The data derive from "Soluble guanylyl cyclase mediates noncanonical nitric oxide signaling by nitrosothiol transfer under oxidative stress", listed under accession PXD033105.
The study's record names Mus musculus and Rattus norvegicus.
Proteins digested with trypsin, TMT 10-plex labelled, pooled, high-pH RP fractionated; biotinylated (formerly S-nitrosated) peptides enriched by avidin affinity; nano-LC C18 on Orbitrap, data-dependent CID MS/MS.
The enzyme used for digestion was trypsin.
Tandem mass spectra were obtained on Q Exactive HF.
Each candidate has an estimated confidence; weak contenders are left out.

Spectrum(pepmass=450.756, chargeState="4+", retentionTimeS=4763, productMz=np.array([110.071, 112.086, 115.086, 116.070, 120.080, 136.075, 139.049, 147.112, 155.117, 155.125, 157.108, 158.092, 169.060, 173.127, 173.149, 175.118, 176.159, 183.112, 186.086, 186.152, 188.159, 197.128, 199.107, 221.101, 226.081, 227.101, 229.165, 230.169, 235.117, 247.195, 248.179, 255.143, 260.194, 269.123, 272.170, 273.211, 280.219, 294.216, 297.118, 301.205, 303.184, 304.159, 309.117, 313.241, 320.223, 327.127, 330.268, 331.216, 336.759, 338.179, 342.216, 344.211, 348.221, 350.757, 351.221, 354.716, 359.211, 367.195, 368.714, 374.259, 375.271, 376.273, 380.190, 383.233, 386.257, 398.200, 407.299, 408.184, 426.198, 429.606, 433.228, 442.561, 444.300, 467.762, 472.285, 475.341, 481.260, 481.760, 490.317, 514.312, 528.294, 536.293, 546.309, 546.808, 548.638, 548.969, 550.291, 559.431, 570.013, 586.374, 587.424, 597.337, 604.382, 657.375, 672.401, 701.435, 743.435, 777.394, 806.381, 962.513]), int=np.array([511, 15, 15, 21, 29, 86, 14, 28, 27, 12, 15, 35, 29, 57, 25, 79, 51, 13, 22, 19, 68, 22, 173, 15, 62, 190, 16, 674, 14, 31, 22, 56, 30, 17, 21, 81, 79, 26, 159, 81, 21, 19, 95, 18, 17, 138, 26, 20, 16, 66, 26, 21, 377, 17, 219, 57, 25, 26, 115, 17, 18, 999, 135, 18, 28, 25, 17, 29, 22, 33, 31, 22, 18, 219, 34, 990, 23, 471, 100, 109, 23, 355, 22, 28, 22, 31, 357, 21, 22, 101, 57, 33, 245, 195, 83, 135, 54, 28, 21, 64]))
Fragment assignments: [(376.27, "y1+"), (475.34, "y2+"), (604.38, "y3+"), (701.44, "y4+"), (351.22, "y4++"), (587.42, "b1+"), (294.22, "b1++"), (368.71, "b2++"), (962.51, "b4+"), (481.76, "b4++"), (550.29, "b5++"), (367.20, "b5+++"), (442.56, "b7+++"), (586.37, "y3-H2O+"), (342.22, "y4-H2O++"), (559.43, "a1+"), (199.11, "internal PE-CO"), (227.10, "internal PE"), (235.12, "internal HP"), (110.07, "Imm-H"), (230.17, "whole tag")]
Hits:
1. (+229.16)-K(+229.16)C(+45.99)PEHPEVK(+229.16), 99%
Modifications: a TMT 6/10/11-plex tag on the N-terminus, a TMT 6/10/11-plex tag on K1, methylthio (MMTS) blocking on C2 and a TMT 6/10/11-plex tag on K9 | Elemental formula: C71[13C]12H137N16[15N]3O20S2 | Protein's organism: Rattus norvegicus